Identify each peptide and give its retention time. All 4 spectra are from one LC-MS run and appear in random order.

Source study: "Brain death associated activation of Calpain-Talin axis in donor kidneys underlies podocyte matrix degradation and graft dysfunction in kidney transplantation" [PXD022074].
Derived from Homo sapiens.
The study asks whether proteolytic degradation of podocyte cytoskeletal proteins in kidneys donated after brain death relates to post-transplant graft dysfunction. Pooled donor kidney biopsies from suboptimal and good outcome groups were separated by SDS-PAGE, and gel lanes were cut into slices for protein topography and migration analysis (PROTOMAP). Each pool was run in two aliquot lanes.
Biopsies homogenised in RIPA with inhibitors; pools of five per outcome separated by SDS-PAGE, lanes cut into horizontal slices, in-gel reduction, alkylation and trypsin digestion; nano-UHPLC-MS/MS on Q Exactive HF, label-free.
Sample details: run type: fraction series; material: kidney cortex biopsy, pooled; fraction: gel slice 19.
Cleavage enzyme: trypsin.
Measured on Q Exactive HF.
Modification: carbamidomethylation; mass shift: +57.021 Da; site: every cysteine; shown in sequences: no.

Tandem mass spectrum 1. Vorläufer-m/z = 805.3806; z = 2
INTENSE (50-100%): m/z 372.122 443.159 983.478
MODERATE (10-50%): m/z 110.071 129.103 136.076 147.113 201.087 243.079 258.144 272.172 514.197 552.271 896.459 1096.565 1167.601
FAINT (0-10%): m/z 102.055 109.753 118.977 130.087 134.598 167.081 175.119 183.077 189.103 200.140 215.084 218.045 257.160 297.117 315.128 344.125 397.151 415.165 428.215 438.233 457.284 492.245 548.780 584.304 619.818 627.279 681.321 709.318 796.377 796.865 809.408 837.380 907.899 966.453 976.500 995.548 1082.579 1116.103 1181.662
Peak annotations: 147.113 -> y1 +K | 438.233 -> y3 +YQ | 552.271 -> y4 +N | 681.321 -> y5 +E | 809.408 -> y6 +K | 983.478 -> y8 +SS | 492.245 -> y8 2+ | 1096.565 -> y9 +L | 548.780 -> y9 2+ | 1167.601 -> y10 +A | 584.304 -> y10 2+ | 619.818 -> y11 2+ +A | 243.079 -> b2 +(-17.03)-QM | 372.122 -> b3 +E | 443.159 -> b4 +A | 514.197 -> b5 +A | 627.279 -> b6 +L | 129.103 -> y1-H2O | 130.087 -> y1-NH3 | 257.160 -> y2-H2O | 258.144 -> y2-NH3 | 966.453 -> y8-NH3 | 215.084 -> a2 | 344.125 -> a3 | 415.165 -> a4 | 796.377 -> precursor-H2O 2+ | 796.865 -> precursor-NH3 2+ | 183.077 -> internal EA-H2O | 201.087 -> internal EA | 102.055 -> imm E | 136.076 -> imm Y
Suggested sequence: (-17.03)-QMEAALSSKENYQK
How sure: confident
Recorded at 39.3 min

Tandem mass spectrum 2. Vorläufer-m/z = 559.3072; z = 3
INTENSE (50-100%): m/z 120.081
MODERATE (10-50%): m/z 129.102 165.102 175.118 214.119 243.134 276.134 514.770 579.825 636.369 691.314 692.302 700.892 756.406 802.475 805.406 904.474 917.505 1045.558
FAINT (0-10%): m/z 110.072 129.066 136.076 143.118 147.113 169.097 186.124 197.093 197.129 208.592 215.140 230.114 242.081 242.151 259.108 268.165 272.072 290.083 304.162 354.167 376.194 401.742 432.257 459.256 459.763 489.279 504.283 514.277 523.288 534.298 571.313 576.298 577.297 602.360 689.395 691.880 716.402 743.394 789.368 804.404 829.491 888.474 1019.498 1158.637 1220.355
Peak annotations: 175.118 -> y1 +R | 304.162 -> y2 +E | 432.257 -> y3 +K | 689.395 -> y5 +EK | 802.475 -> y6 +L | 401.742 -> y6 2+ | 917.505 -> y7 +D | 459.256 -> y7 2+ | 1045.558 -> y8 +Q | 523.288 -> y8 2+ | 1158.637 -> y9 +L | 579.825 -> y9 2+ | 636.369 -> y10 2+ +L | 700.892 -> y11 2+ +E | 276.134 -> b2 +FQ | 514.277 -> y8-H2O 2+ | 514.770 -> y8-NH3 2+ | 571.313 -> y9-NH3 2+ | 691.880 -> y11-H2O 2+ | 756.406 -> y12-NH3 2+ | 259.108 -> b2-NH3 | 215.140 -> internal EL-CO | 242.151 -> internal LQ | 243.134 -> internal EL | 120.081 -> imm F
Suggested sequence: FQELLQDLEKKER
How sure: confident
Recorded at 43.5 min

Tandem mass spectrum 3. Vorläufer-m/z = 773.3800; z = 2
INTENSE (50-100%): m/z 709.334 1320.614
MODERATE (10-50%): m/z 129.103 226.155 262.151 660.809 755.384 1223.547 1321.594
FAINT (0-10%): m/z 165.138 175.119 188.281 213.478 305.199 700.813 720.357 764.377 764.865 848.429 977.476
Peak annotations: 175.119 -> y1 +R | 262.151 -> y2 +S | 720.357 -> y6 | 977.476 -> y8 +EK | 1223.547 -> y10 +MD | 1320.614 -> y11 +P | 660.809 -> y11 2+ | 709.334 -> y12 2+ +P | 226.155 -> b2 +KP | 700.813 -> y12-NH3 2+ | 305.199 -> b3-H2O | 764.377 -> precursor-H2O 2+ | 764.865 -> precursor-NH3 2+
Suggested sequence: KPPMDEKSLEESR
How sure: confident
Recorded at 26.9 min

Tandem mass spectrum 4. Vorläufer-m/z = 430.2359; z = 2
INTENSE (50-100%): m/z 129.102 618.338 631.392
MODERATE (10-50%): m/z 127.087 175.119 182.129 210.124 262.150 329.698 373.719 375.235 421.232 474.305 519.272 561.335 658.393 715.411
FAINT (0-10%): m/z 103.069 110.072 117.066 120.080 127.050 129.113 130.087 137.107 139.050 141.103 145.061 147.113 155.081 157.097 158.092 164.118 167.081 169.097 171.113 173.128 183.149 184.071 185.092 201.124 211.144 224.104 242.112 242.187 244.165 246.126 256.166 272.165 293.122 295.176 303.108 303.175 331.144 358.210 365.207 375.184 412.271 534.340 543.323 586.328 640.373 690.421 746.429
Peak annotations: 175.119 -> y1 +R | 262.150 -> y2 +S | 375.235 -> y3 +L | 474.305 -> y4 +V | 561.335 -> y5 +S | 658.393 -> y6 +P | 329.698 -> y6 2+ | 715.411 -> y7 +G | 358.210 -> y7 2+ | 145.061 -> b2 +GS | 158.092 -> y1-NH3 | 543.323 -> y5-H2O | 272.165 -> y5-H2O 2+ | 640.373 -> y6-H2O | 127.050 -> b2-H2O | 184.071 -> b3-H2O | 117.066 -> a2 | 421.232 -> precursor-H2O 2+ | 224.104 -> internal SGP-H2O | 242.112 -> internal SGP | 129.113 -> imm R
Suggested sequence: GSGPSVLSR
How sure: confident
Recorded at 28.4 min